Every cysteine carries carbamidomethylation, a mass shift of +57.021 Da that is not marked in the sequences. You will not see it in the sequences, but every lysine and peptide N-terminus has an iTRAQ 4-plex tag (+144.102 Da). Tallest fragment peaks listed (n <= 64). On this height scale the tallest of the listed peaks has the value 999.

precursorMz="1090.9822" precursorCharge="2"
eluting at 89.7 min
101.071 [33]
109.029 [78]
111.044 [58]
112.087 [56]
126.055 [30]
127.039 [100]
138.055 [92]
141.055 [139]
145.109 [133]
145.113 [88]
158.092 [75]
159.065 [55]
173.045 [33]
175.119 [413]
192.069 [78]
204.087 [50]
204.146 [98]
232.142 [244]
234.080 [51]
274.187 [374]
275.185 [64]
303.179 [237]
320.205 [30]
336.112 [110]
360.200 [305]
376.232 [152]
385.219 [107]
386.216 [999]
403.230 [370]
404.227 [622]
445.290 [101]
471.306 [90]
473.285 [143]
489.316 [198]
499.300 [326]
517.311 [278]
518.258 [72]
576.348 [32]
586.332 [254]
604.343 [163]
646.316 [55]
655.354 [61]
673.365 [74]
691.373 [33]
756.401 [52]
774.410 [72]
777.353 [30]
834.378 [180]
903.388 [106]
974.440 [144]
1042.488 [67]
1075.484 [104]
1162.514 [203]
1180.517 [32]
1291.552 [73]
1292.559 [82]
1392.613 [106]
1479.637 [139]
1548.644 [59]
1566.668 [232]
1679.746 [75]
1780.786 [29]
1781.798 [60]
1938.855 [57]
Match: SATLSSTESTAS[Phospho]GMQDEVR
Certainty: 98%
Mods: phosphorylation on S12 | Precursor error: +3.3 ppm | Bonds covered: 13 of 18 | Protein: A-kinase anchor protein 12 (Akap12, Q9WTQ5) | Observed mass: 2179.950 Da | Residues the ladder does not order: T7-S12
Fragment ions:
- Q immonium, 101.071
- R-NH3 immonium, 112.087
- cleaved tag, 145.109
- y1-NH3, 158.092
- y1, 175.119
- a1, 204.146
- b1, 232.142
- y2, 274.187
- a2, 275.185
- b2, 303.179
- a3, 376.232
- y3-H2O, 385.219
- b3-H2O, 386.216
- y3, 403.230
- b3, 404.227
- a4, 489.316
- b4-H2O, 499.300
- b4, 517.311
- y4, 518.258
- a5, 576.348
- b5-H2O, 586.332
- b5, 604.343
- y5, 646.316
- b6-H2O, 673.365
- b6, 691.373
- b7-H2O, 774.410
- y6, 777.353
- y7, 834.378
- y9-H3PO4, 974.440
- y10-H3PO4, 1075.484
- y11-H3PO4, 1162.514
- y12-H3PO4, 1291.552
- y12-H3PO4+i, 1292.559
- y13-H3PO4, 1392.613
- y14-H3PO4, 1479.637
- y15-H3PO4, 1566.668
- y16-H3PO4, 1679.746

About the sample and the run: Sample origin: Mus musculus. The sample: material: primary astrocytes; extract: singly phosphorylated peptides; fraction: 2. Digest: trypsin. Instrument for these spectra: Q Exactive.